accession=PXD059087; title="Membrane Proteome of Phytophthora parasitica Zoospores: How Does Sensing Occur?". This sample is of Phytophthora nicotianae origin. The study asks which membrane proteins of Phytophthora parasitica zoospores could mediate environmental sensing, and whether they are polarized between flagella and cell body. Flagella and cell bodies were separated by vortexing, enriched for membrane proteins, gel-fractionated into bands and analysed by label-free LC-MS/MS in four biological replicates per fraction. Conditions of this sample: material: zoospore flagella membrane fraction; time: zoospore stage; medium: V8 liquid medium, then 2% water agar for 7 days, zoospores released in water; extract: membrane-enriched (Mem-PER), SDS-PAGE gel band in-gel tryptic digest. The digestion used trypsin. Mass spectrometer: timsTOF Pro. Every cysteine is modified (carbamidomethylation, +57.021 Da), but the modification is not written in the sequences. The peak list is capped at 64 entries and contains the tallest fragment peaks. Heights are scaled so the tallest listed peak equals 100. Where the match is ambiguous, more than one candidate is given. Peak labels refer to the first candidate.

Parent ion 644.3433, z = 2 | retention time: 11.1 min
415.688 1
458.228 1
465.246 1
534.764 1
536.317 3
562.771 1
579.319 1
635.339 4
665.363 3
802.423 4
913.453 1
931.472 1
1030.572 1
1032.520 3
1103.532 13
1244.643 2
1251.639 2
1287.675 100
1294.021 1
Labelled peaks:
  536.317 y4
  665.363 y5
  802.423 y6
  931.472 y7
  1032.520 y8
  1103.532 y9
  913.453 y7-H2O
  635.339 precursor-H2O++
  1287.675 precursor
  465.246 HEVV internal
Top candidate: AIATEHEVVYR - 99%
Modified residues: none; Molecular formula: C57H90N16O18; Matched intensity: 91%; Bonds covered: 6 of 10; Observed mass: 1286.672 Da